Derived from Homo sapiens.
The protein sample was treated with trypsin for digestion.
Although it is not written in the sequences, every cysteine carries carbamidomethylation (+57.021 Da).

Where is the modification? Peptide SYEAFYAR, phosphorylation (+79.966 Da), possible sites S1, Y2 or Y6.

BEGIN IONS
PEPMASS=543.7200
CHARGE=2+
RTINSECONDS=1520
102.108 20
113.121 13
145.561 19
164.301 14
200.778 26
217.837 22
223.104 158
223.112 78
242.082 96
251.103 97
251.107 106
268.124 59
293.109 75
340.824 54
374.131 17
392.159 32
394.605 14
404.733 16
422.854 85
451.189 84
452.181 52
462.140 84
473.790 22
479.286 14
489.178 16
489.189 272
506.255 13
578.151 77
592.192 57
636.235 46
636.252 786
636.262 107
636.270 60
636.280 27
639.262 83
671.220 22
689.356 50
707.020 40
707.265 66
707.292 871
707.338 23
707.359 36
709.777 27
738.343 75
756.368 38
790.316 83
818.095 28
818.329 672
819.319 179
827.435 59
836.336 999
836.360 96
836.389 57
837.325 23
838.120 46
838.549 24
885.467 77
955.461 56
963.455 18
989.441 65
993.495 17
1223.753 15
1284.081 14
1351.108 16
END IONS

SYEAFY[Phospho]AR, with Y6 as the site. The ions y4 at 636.252, y5 at 707.292 and y6 at 836.336 fit Y6 and not Y2. The fragment evidence, y4 at 636.252, y5 at 707.292 and y6 at 836.336, agrees with Y6 but not with S1.

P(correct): 99%
Peak identities: 489.189 is y3, 636.252 is y4, 707.292 is y5, 836.336 is y6, 251.103 is b2, 451.189 is b4, 818.329 is y6-H2O, 819.319 is y6-NH3, 223.104 is a2, 462.140 is int(AFY[Phospho])